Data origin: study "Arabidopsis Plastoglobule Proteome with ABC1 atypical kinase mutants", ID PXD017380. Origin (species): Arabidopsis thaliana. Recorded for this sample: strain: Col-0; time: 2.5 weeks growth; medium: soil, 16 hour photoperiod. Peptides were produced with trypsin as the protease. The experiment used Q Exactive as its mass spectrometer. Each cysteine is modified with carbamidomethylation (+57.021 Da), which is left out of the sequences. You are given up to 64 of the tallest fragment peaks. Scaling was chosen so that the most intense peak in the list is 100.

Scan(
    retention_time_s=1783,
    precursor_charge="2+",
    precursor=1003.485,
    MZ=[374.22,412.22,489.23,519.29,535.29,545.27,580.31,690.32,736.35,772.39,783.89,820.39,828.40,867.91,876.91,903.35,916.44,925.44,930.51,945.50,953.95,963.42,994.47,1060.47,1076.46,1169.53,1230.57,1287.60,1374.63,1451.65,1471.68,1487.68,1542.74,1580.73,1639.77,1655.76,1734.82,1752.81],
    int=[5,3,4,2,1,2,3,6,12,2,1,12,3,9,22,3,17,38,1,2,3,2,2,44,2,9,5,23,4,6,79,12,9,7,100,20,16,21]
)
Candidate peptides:
1. VGPP[+15.9949]PAPSGGLPGTDNSDQAR	60%
2. VGPPP[+15.9949]APSGGLPGTDNSDQAR	10%
The fragments leave the site open.
Precursor neutral mass: 2004.955 Da
Ion assignments, assuming the first:
  412.22 int. PSGGL
  535.29 b6
  690.32 y6
  736.35 y15(2+)
  820.39 y17(2+)
  867.91 y18-H2O(2+)
  876.91 y18(2+)
  916.44 y19-H2O(2+)
  925.44 y19(2+)
  953.95 y20(2+)
  963.42 y9
  994.47 parent-H2O(2+)
  1060.47 y10
  1230.57 y12
  1287.60 y13
  1374.63 y14
  1471.68 y15
  1639.77 y17
  1734.82 y18-H2O
  1752.81 y18